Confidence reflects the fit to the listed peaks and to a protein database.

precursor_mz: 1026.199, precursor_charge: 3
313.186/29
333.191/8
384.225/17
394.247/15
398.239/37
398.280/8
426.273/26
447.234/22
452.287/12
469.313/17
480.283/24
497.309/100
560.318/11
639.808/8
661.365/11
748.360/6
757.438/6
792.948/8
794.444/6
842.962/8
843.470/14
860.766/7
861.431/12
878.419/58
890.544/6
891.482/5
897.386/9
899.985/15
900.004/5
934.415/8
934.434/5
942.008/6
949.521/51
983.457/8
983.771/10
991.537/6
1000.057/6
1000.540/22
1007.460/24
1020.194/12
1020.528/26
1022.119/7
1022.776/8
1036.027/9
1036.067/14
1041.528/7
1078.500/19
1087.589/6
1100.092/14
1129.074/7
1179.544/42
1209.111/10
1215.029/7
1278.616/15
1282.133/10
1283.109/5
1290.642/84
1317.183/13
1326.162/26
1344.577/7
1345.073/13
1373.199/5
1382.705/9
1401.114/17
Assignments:
333.191 → y2 +WK
447.234 → y3 +N
560.318 → y4 +L
661.365 → y5 +T
878.419 → y7 +GC(cam)
1007.460 → y8 +E
1078.500 → y9 +A
1179.544 → y10 +T
1278.616 → y11 +V
639.808 → y11(2+)
1290.642 → y24(2+)
1326.162 → y25(2+) +A
1382.705 → y26(2+) +L
313.186 → b3 +VNV
426.273 → b4 +L
497.309 → b5 +A
890.544 → b9
842.962 → b17(2+)
899.985 → b18(2+) +N
949.521 → b19(2+) +V
1000.057 → b20(2+) +T
1100.092 → b22(2+) +AE
1282.133 → y24-17(2+)
480.283 → b5-17
891.482 → b18-17(2+)
991.537 → b20-17(2+)
469.313 → a5
1020.194 → parent-18(3+)
1020.528 → parent-17(3+)
394.247 → internal-PPAK
398.239 → internal-NVLA
843.470 → b17(2+)+i
Call: VNVLAPPAKPEGPLEATNVTAEGC(cam)TLNWK
Est. probability: 99%
Also possible: none close
Modified residues: carbamidomethylation on C24
Formula: C136H218N36O43S
Matched intensity: 72%
Neutral mass: 3075.575 Da
Residues whose order the peaks leave open: V1-V3, P6-K9, P10-T17, G23-C24, W28-K29

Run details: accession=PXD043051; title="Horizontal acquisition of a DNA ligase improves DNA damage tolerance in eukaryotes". organism=Adineta vaga. Sample details: material: whole animal soluble protein extract. Proteins were digested with trypsin. The instrument in this experiment was timsTOF Pro.